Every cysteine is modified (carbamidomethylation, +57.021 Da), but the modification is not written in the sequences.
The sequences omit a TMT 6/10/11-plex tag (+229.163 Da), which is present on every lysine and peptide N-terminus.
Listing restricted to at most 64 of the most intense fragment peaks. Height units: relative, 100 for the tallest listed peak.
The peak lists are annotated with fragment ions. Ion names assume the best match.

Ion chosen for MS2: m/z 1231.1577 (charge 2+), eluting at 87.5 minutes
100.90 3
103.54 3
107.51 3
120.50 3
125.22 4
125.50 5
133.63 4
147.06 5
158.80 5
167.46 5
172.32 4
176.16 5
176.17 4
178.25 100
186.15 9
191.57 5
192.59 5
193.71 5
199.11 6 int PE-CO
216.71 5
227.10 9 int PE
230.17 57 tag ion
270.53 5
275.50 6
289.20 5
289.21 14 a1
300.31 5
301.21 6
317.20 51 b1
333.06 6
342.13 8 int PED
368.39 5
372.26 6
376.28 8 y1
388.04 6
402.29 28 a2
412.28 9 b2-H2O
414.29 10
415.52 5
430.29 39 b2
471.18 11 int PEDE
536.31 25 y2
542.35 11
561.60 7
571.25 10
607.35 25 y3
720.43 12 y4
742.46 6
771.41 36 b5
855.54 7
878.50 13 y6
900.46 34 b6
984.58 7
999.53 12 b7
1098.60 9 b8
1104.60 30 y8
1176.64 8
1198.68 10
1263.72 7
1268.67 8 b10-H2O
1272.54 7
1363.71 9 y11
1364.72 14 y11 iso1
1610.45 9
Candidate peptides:
- SLPEDEVVSTAPEGTIACK	99%
Modified residues: only the fixed ones | Calculated monoisotopic mass: 2460.2824 Da | Precursor error: +7.5 ppm | Intensity explained: 58% | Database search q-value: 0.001 | Measured neutral mass: 2460.301 Da

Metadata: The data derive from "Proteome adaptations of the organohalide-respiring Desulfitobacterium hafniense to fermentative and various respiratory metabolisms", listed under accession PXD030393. Source species: Desulfitobacterium hafniense DCB-2. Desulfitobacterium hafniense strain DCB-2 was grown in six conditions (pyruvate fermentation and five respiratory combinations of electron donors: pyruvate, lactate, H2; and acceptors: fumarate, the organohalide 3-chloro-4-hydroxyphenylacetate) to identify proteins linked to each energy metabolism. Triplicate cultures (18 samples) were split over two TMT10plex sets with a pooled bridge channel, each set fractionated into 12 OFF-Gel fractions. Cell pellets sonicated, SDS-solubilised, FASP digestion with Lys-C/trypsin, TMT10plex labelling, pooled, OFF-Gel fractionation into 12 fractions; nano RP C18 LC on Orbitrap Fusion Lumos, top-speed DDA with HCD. The digestion used trypsin. Precursors were fragmented using HCD; instrument: Orbitrap Fusion Lumos.